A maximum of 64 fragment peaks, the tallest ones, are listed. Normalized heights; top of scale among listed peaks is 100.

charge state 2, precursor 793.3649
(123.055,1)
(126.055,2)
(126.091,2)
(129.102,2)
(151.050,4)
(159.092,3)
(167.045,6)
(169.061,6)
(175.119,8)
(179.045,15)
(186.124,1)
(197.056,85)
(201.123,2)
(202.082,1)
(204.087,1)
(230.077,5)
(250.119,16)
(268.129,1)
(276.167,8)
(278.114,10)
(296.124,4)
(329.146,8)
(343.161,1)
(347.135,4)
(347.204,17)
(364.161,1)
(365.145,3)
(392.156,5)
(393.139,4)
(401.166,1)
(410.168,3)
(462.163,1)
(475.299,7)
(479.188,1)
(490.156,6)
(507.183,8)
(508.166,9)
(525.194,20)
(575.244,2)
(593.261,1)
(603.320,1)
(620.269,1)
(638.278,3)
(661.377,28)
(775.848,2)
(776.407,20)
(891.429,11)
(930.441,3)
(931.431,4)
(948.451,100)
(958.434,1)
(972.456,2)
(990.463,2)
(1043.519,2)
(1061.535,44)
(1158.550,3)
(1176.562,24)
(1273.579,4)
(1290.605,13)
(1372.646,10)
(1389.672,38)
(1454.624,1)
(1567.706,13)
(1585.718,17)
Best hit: not identified
Measured neutral mass: 1584.715 Da

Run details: The biological material was derived from Homo sapiens. The sample: strain: HEK293T; material: cell lysate pulldown; extract: neutravidin affinity pulldown. Protease for the digest: trypsin. Spectrometer: Orbitrap Exploris 480. Note that fragments of known charge are reported as if singly charged.